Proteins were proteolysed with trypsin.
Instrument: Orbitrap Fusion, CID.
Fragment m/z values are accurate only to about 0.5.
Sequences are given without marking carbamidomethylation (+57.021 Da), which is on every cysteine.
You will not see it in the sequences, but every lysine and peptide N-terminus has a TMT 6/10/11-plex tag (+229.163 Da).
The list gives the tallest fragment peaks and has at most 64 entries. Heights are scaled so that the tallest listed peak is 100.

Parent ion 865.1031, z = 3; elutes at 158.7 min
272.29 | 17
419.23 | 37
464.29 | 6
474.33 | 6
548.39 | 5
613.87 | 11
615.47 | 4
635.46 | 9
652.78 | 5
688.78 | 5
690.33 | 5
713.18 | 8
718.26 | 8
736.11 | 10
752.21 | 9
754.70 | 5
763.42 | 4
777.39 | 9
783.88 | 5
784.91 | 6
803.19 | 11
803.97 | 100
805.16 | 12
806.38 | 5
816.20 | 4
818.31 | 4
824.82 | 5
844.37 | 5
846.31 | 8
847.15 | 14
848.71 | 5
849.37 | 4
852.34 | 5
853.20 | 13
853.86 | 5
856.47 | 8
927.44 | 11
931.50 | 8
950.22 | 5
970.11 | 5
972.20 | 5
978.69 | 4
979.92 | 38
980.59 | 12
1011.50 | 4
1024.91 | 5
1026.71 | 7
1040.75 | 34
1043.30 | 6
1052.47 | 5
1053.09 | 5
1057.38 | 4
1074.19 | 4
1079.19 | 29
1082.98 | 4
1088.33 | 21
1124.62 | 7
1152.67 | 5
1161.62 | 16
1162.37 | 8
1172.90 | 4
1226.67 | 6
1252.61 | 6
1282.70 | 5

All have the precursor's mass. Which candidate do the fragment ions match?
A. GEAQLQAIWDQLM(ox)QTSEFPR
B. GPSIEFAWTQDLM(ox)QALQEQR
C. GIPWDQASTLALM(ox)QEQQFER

Option: A; peptide: GEAQLQAIWDQLM(ox)QTSEFPR. Matches (b and y ions) = 14 for A, 3 for B and 0 for C.

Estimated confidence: near certain, 99%
Ions assigned: {"y2": 272.29, "y3": 419.23, "y4": 548.39, "b9++": 613.87, "b4": 615.47, "y5": 635.46, "y6-H2O": 718.26, "y12++": 777.39, "y7-H2O": 846.31, "b6": 856.47, "b7": 927.44, "b15++": 979.92, "y8": 1011.50, "b8": 1040.75, "b17-H2O++": 1079.19, "b17++": 1088.33, "y9": 1124.62, "b18++": 1161.62, "b9": 1226.67, "y10": 1252.61}